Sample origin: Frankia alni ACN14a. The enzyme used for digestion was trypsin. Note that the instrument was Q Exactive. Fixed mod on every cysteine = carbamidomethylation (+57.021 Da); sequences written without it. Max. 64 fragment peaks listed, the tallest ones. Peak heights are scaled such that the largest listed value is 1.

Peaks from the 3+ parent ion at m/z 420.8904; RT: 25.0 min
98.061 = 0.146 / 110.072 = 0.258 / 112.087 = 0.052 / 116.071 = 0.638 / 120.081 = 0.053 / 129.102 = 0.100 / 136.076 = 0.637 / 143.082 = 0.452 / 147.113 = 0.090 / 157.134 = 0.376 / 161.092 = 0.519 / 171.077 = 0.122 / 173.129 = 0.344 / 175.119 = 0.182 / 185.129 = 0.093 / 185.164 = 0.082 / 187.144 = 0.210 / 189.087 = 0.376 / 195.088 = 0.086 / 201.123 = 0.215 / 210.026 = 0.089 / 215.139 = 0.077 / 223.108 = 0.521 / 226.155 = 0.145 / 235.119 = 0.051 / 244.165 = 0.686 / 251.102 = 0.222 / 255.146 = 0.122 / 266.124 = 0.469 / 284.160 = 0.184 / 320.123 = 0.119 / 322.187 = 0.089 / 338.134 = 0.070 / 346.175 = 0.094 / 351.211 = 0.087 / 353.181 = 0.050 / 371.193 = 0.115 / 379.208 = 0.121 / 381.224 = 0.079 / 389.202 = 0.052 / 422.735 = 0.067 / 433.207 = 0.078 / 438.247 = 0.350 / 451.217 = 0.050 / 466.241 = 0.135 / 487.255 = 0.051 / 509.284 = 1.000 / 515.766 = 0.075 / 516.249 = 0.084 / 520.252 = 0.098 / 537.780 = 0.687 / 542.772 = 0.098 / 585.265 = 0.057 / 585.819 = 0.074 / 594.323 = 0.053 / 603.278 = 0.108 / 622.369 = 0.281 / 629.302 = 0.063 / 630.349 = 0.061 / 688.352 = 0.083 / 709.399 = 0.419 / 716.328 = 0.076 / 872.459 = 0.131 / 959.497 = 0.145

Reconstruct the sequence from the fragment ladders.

The precursor ion at m/z 420.8904 carries charge 3+, so its neutral mass is 1259.649 Da.

y ions, from the C-terminus, starting at water plus a proton (19.018):
y1 147.113: +128.095 = K
y2 244.165: +97.052 = P
y3 381.224: +137.059 = H
y4 438.247: +57.023 = G
y5 509.284: +71.037 = A
y6 622.369: +113.085 = L/I
y7 709.399: +87.030 = S
y8 872.459: +163.060 = Y
y9 959.497: +87.038 = S
The whole peptide (MH+) lies 301.16 above the last y ion, matching an open gap

b-ion ladder, read starting at the N-terminus, from a single proton (1.007):
b2 189.087: +188.080 = possibly G + M, or S + T (order not shown)
b4 389.202: +200.115 = possibly L/I + S, or T + V (order not shown)

The complement of y 959.497 lies 113.08 from b 189.087: L/I

Partial sequence: [188.080]LSYSLAGHPK. L = Leu or Ile.

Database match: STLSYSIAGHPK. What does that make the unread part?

ST accounts for the 188.080 gap (calc. 188.080).
The peptide's calculated mass is 1259.651 Da.

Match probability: 99%
Matched peaks: 110.072 immonium H; 129.102 y1-H2O; 136.076 immonium Y; 147.113 y1; 157.134 int. IA-CO; 161.092 a2; 171.077 b2-H2O; 173.129 int. LS-CO; 185.129 int. IA; 187.144 int. TL-CO; 189.087 b2; 195.088 int. GH; 201.123 int. LS; 215.139 int. TL; 223.108 int. SY-CO; 226.155 y2-H2O; 235.119 int. HP; 244.165 y2; 251.102 int. SY; 255.146 y5²⁺; 266.124 int. AGH; 284.160 b3-H2O; 320.123 int. SYS-H2O; 338.134 int. SYS; 371.193 b4-H2O; 379.208 int. IAGH; 381.224 y3; 389.202 b4; 438.247 y4; 451.217 int. LSYS; 509.284 y5; 622.369 y6; 709.399 y7; 872.459 y8; 959.497 y9